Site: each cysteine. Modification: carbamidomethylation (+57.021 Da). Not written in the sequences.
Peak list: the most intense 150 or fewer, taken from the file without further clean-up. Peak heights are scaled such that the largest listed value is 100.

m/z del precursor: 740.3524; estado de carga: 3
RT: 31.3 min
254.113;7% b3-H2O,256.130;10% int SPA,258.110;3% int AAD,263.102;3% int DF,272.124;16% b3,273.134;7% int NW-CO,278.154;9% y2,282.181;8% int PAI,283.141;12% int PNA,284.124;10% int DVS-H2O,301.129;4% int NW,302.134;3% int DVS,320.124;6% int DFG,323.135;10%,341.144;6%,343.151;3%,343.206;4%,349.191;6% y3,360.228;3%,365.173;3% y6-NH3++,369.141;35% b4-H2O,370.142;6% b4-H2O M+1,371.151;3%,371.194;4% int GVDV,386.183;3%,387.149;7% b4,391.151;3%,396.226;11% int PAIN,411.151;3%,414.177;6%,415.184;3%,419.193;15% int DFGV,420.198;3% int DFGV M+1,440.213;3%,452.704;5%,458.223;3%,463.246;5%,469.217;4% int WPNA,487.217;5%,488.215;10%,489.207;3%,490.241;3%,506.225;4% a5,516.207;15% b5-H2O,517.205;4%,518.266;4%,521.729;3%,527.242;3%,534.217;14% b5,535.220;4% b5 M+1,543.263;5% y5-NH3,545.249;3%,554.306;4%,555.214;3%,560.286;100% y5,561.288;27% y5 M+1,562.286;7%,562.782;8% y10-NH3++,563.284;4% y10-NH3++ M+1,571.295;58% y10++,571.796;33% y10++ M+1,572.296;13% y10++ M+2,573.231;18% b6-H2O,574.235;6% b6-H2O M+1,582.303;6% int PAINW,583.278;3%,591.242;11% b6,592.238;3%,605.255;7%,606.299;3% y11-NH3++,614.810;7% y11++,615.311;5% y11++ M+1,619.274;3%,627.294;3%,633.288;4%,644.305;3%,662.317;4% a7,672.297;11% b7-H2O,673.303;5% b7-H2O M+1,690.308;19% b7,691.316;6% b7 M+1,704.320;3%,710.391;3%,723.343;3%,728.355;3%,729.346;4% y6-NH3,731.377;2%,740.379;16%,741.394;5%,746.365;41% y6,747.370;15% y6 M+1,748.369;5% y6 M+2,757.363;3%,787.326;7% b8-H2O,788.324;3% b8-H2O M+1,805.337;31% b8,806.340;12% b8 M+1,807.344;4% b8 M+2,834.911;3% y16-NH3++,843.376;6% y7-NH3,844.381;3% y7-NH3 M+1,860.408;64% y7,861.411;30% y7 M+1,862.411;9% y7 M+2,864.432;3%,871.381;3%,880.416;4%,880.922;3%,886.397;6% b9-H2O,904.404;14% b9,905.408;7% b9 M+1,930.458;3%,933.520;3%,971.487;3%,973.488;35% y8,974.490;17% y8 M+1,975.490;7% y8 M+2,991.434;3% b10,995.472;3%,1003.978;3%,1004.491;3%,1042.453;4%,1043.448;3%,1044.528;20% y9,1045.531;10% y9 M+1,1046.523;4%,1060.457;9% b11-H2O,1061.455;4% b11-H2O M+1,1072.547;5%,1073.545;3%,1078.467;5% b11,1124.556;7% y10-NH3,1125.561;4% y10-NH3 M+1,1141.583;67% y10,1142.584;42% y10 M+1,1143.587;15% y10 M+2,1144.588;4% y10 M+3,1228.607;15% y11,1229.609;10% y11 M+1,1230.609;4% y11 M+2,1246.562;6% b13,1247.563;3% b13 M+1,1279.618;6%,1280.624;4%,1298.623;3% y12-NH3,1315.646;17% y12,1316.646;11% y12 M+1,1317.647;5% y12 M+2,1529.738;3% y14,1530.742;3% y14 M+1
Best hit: EAADFGVDVSSPAINWPNAMK [99%]
Modifications: none | Precursor mass error: -0.5 ppm | Explained intensity: 83% | Bond coverage: 16 of 20 | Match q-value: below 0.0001 | Precursor neutral mass: 2218.035 Da

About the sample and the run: The sample comes from Myxococcus xanthus. Recorded for this sample: material: cells; treatment: biotin 100 µM and cephalexin 35 µg/ml; time: 4 h; medium: 1% CTT liquid medium; extract: streptavidin enrichment of biotinylated proteins, on-bead tryptic digest. For digestion, trypsin was used. The peptide ions were fragmented by HCD; the mass spectrometer was Orbitrap Exploris 480.